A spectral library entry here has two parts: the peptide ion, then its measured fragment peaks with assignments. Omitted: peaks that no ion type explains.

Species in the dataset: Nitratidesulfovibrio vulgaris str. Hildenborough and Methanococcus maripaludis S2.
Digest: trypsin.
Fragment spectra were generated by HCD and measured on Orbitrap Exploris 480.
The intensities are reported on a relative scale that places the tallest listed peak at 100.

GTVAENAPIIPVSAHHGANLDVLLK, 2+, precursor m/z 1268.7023
211.145	7	int PI
240.135	13	b3-H2O
258.145	5	b3
260.197	5	y2
315.130	9	int AEN
324.229	6	int PII
329.183	11	b4
373.282	11	y3
386.167	7	int AENA
440.215	9	b5-H2O
458.226	7	b5
472.350	23	y4
554.258	7	b6-H2O
555.242	13	b6-NH3
572.268	8	b6
587.376	8	y5
615.313	7	a7
625.295	28	b7-H2O
626.281	39	b7-NH3
643.306	57	b7
740.359	6	b8
785.941	19	y15^2
835.438	5	b9-H2O
836.421	7	b9-NH3
842.480	6	y16^2
853.445	18	b9
938.537	6	y18-H2O^2
942.565	20	y9
947.551	45	y18^2
949.508	11	b10-NH3
966.529	25	b10
983.073	13	y19^2
1040.094	10	y20^2
1079.624	21	y10
1082.570	11	b22^2
1139.111	18	b23^2
1195.647	15	b24^2
1216.680	14	y11
1259.697	11	precursor-H2O^2
1260.193	38	precursor-NH3^2
1374.752	13	y13
1552.861	6	y15-H2O
1570.875	100	y15
1683.971	13	y16
1894.099	30	y18
Match confidence: 0.99